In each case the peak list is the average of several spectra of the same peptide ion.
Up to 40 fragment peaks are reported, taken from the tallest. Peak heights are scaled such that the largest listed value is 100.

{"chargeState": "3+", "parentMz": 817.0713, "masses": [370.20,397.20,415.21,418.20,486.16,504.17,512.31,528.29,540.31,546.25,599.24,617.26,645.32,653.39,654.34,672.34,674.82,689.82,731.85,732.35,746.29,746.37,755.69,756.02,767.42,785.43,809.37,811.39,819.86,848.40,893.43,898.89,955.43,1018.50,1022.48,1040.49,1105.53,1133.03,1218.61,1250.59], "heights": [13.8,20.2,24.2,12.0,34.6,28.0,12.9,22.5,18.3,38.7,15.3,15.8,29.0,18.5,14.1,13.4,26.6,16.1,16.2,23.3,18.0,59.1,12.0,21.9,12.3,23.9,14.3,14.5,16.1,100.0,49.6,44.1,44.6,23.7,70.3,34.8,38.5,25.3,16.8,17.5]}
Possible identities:
  LAGQGILPVWKEEEGEDHQDAK (prob. 0.60)
Assigned peaks: 898.89: y15^2; 955.43: y16^2; 1040.49: y18^2; 1133.03: y20^2; 755.69: y20^3; 370.20: b4; 540.31: b6; 653.39: b7; 512.31: a6; 811.39: prec-NH3^3; 756.02: y20^3 M+1

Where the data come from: Sample: Zea mays. Tandem mass spectra were obtained by CID.